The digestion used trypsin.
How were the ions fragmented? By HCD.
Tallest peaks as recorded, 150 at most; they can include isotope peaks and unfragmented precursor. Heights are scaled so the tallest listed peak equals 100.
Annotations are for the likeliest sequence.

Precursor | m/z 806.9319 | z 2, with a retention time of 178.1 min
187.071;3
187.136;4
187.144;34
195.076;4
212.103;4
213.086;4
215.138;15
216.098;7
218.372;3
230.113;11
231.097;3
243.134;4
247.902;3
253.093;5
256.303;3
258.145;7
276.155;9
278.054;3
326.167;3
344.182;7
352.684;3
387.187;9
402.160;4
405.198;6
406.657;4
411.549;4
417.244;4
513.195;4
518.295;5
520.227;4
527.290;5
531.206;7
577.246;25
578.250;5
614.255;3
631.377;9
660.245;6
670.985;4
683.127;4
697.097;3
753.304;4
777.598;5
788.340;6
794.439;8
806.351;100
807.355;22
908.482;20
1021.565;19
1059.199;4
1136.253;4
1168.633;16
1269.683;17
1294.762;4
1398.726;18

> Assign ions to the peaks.
417.244 is y3 +LER | 518.295 is y4 +T | 631.377 is y5 +L | 794.439 is y6 +Y | 908.482 is y7 +N | 1021.565 is y8 +L | 1168.633 is y9 +F | 1269.683 is y10 +T | 1398.726 is y11 +E | 215.138 is b2 +TL | 344.182 is b3 +E | 326.167 is b3-H2O | 187.144 is a2 | 213.086 is internal ET-H2O | 231.097 is internal ET | 243.134 is internal LE

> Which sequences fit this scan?
TLETFLNYLTLER [confident]

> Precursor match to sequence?
The theoretical m/z is 806.9327, which gives an error of -1.0 ppm.

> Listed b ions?
b2 and b3.